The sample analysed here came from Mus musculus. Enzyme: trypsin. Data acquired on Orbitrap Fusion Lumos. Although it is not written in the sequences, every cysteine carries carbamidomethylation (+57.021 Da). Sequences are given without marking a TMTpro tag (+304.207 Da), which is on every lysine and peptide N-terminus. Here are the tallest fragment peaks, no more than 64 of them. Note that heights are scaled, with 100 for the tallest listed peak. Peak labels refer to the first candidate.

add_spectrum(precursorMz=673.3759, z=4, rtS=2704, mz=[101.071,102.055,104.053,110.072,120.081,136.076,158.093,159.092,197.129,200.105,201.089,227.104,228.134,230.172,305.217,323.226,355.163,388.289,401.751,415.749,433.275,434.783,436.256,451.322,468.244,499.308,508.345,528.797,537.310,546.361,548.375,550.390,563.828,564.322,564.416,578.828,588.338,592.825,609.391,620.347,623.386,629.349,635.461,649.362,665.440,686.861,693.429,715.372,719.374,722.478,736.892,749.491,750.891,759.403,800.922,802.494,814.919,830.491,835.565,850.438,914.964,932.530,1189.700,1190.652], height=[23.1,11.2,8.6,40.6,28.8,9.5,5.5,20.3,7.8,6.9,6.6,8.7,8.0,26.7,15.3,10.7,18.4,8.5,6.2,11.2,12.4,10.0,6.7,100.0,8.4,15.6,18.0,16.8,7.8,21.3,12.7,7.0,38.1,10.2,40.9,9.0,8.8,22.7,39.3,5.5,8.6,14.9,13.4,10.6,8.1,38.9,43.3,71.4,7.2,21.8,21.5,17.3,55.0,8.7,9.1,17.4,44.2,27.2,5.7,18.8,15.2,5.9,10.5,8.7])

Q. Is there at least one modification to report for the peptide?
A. None to report.

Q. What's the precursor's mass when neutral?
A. M = (m/z − 1.00728) × 4 = 2689.474 Da.

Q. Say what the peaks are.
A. y1 (451.322), y4 (749.491), b1 (436.256), b2(2+) (434.783), b3(2+) (499.308), b4(2+) (563.828), b5(2+) (629.349), b6(2+) (686.861), b7(2+) (715.372), b8(2+) (750.891), b9(2+) (814.919), b10(2+) (850.438), b11(2+) (914.964), b5-18(2+) (620.347), imm(Q) (101.071), imm(E) (102.055), imm(M) (104.053), whole tag (305.217)

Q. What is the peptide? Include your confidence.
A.
1) MKEEMDGAQAELNALK (99%)
Looks chimeric with: QLFHPEQLITGK (3+), giving y2 (508.345), b2 (546.361), y3 (609.391), b3 (693.429), y4 (722.478), b4 (830.491), y5 (835.565)